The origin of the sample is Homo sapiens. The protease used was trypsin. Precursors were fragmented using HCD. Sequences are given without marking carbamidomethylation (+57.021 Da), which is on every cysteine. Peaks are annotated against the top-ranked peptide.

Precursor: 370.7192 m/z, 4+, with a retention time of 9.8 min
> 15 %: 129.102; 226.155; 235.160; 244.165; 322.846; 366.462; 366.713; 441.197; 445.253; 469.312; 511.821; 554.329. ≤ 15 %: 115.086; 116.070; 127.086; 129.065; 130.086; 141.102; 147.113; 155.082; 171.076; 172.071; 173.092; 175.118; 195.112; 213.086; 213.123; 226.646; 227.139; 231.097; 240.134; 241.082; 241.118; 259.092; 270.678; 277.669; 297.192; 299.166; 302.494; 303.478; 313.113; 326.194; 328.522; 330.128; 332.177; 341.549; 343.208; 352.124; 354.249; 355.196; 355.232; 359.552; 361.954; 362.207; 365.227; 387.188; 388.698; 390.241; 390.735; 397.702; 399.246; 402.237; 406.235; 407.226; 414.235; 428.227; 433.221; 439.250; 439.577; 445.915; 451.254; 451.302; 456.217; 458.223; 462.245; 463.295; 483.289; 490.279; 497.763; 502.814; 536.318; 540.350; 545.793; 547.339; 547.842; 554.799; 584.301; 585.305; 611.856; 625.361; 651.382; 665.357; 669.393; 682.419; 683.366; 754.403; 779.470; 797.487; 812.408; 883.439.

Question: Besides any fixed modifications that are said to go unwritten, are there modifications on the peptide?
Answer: Negative.

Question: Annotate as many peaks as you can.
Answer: y1-H2O (129.102); y1-NH3 (130.086); y1 (147.113); y2-H2O (226.155); y4-NH3²⁺ (226.646); y2-NH3 (227.139); EE-CO internal (231.097); y4²⁺ (235.160); b2-H2O (240.134); EE-H2O internal (241.082); b2-NH3 (241.118); y2 (244.165); EE internal (259.092); y5²⁺ (270.678); APK internal (297.192); y6-H2O²⁺ (326.194); EEA internal (330.128); y9³⁺ (341.549); y3-H2O (354.249); y3-NH3 (355.232); y10³⁺ (365.227); precursor-NH3⁴⁺ (366.462); precursor-NH3⁴⁺+i (366.713); b3 (387.188); y7-H2O²⁺ (390.241); y7-NH3²⁺ (390.735); y7²⁺ (399.246); b7²⁺ (406.235); b4-NH3 (441.197); b12³⁺ (445.253); y12³⁺ (451.254); y4-H2O (451.302); b4 (458.223); b8-NH3²⁺ (462.245); y8²⁺ (463.295); y4 (469.312); PKKE internal (483.289); b9-NH3²⁺ (497.763); y9-H2O²⁺ (502.814); y9²⁺ (511.821); y5 (540.350); b10-H2O²⁺ (545.793); y10²⁺ (547.339); y10²⁺+i (547.842); PKKEA internal (554.329); b10²⁺ (554.799); y11²⁺ (611.856); y6-H2O (651.382); b6-H2O (665.357); y6 (669.393); b6 (683.366); y7-H2O (779.470); y7 (797.487)

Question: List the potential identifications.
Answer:
  KEEAPKKEAPKPK (prob. 0.99)

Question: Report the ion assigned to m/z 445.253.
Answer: The m/z 445.253 peak is b12³⁺, meaning the first 12 residues (KEEAPKKEAPKP), charge 3+.

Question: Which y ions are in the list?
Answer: y1, y2, y4, y5, y6, y7, y8, y9, y10, y11 and y12.

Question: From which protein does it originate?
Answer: Neurofilament heavy polypeptide (NEFH, P12036), residues 861 to 873.